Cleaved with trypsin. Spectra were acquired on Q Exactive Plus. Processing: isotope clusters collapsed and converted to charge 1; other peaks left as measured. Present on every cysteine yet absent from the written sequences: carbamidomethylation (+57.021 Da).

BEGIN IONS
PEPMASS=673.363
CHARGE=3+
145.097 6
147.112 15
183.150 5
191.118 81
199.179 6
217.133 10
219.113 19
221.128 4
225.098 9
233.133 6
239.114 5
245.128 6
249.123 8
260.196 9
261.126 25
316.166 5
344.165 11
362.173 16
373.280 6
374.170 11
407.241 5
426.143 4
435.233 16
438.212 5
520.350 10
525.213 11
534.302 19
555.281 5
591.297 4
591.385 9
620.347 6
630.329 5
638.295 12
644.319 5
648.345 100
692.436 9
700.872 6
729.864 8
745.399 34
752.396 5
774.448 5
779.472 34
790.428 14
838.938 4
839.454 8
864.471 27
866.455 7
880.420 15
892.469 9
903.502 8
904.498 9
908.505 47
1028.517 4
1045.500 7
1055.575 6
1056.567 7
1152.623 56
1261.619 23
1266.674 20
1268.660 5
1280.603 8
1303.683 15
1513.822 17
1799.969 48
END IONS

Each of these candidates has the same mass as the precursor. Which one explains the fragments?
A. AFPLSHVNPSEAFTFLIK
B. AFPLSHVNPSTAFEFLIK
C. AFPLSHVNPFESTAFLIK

Option C.

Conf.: 0.99
Fragment matches: 147.112 (y1) | 191.118 (a2) | 217.133 (int(FP-CO)) | 219.113 (b2) | 225.098 (int(SH)) | 245.128 (int(FP)) | 260.196 (y2) | 316.166 (b3) | 373.280 (y3) | 374.170 (int(PFE)) | 435.233 (int(PLSH)) | 438.212 (int(SHVN)) | 520.350 (y4) | 534.302 (int(PLSHV)) | 591.385 (y5) | 648.345 (int(PLSHVN)) | 692.436 (y6) | 752.396 (b7) | 779.472 (y7) | 866.455 (b8) | 908.505 (y8) | 1055.575 (y9) | 1152.623 (y10) | 1266.674 (y11) | 1799.969 (y16)